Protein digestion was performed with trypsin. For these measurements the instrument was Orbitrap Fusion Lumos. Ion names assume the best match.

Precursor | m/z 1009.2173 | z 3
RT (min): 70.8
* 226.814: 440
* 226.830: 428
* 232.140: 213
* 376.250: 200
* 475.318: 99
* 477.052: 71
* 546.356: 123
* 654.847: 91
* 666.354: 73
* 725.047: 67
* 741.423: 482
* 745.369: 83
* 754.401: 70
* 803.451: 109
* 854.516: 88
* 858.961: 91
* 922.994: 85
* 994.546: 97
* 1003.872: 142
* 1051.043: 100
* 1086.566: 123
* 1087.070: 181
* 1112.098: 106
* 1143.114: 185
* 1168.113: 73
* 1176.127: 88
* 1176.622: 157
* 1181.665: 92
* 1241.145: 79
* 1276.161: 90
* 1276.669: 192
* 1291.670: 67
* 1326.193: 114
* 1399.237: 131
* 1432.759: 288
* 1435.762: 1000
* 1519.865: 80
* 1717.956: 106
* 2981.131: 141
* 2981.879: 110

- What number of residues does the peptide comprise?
  Its length is 25 residues.

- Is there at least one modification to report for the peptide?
  Yes, report a TMTpro tag on the N-terminus.

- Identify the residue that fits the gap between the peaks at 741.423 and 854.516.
  A residue mass of 113.084, that of leucine or isoleucine (L/I), matches the observed gap of 113.093.

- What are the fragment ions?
  232.14 → y2 +GR
741.42 → y7
854.52 → y8 +I
1181.67 → y11 +QQA
1519.87 → y14 +PIQ
1717.96 → y16 +PT
1112.10 → y20^2+
1176.13 → y21^2+ +Q
1276.16 → y23^2+ +AE
376.25 → b1 +(+304.21)-A
475.32 → b2 +V
546.36 → b3 +A
803.45 → b5 +EQ
654.85 → b9^2+
858.96 → b13^2+
922.99 → b14^2+ +Q
1051.04 → b16^2+ +QQ
1086.57 → b17^2+ +A
1143.11 → b18^2+ +I
1291.67 → b9-NH3
666.35 → int PIQQQA
1087.07 → b17^2+ M+1
1176.62 → y21^2+ M+1
1276.67 → y23^2+ M+1

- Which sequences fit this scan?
  * (+304.21)-AVAEQGYREPTPIQQQAIPAVLEGR 99%

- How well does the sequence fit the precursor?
  The calculated m/z is 1009.2179, so the error is -0.5 ppm.

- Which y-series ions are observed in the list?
  y2, y7, y8, y11, y14, y16, y20, y21 and y23.

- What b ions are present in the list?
  b1, b2, b3, b5, b9, b13, b14, b16, b17 and b18.

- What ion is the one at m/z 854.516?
  m/z 854.516: y8, the last 8 residues (IPAVLEGR), charge 1+.